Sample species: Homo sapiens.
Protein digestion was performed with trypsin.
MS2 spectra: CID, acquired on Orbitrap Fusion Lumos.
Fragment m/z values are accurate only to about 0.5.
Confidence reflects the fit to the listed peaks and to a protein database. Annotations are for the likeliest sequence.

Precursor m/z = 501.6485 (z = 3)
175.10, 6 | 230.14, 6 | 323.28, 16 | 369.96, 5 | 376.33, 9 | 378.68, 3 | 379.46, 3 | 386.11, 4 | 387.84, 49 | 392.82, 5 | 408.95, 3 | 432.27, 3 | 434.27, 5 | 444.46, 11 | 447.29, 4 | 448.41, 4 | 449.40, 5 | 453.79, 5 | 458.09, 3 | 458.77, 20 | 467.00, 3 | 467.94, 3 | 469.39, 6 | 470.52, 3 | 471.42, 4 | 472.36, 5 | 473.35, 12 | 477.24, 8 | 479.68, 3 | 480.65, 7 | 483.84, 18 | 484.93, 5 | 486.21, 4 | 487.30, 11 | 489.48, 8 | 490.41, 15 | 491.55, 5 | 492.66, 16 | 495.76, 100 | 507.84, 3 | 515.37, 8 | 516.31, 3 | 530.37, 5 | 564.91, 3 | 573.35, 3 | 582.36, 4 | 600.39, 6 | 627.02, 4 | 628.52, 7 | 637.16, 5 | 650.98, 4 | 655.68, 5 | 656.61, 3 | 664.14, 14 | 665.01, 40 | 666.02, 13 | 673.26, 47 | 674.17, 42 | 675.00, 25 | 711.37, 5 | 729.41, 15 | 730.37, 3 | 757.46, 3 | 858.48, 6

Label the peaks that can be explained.
* 175.10 = y(1) +R
* 323.28 = y(3)++ +LK(tmt)
* 387.84 = y(4)++ +E
* 458.77 = y(7)+++ +K(tmt)LE
* 487.30 = b(2) +EK(tmt)
* 600.39 = b(3) +L
* 729.41 = b(4) +E
* 858.48 = b(5) +E
* 665.01 = b(7)++ +LK(tmt)
* 582.36 = b(3)-H2O
* 477.24 = b(6)-H2O++
* 495.76 = precursor-H2O+++
* 730.37 = b(4) M+1

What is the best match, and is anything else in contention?
EK(tmt)LEELK(tmt)R
How sure: 0.99

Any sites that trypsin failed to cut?
Cleavage was missed after K2 and K7, for a total of 2.

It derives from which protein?
Putative RNA-binding protein Luc7-like 2 (LUC7L2, Q9Y383), residues 223 to 230.

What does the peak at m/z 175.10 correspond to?
m/z 175.10 is assigned as y(1), that is, the last residue (R), charge 1+.